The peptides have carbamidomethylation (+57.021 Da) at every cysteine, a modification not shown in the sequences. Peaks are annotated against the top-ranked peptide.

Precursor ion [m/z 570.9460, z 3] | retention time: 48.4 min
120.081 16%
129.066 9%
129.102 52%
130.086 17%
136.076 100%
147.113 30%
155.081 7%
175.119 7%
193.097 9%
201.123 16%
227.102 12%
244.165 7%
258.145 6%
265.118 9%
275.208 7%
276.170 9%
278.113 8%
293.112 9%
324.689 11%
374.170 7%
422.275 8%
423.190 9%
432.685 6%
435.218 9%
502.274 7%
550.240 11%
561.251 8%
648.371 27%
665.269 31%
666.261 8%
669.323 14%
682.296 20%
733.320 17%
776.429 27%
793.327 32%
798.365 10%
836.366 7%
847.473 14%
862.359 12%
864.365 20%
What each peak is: [(129.102, "y1-H2O"), (793.327, "b6"), (665.269, "b5"), (147.113, "y1"), (648.371, "y5"), (776.429, "y7"), (864.365, "b7"), (130.086, "y1-NH3"), (120.081, "imm(F)"), (847.473, "y8"), (227.102, "int(PE)"), (550.240, "b4"), (324.689, "y5^2+"), (276.170, "int(FK)"), (129.066, "int(AG)"), (435.218, "b3"), (422.275, "y3"), (374.170, "int(PEF)"), (275.208, "y2"), (836.366, "a7"), (432.685, "b7^2+")]
Likeliest peptide: RFMDDQAAGAPEFKK 99%
Modified residues: none; Monoisotopic mass: 1709.8195 Da; Intensity explained: 56%; Measured neutral mass: 1709.816 Da; Stretches of unproven order: R1-M3, G9-A10, P11-E12

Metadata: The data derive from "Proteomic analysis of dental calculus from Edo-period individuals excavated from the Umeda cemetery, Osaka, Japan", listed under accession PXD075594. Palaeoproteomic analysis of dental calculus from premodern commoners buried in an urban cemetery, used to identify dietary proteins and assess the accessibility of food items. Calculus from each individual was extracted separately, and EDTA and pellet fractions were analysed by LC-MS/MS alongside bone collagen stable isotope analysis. Conditions of this sample: organism: Homo sapiens; material: dental calculus (archaeological). Peptides were generated by digestion with trypsin. Mass spectrometer: Q Exactive Plus. Fragmentation method: HCD.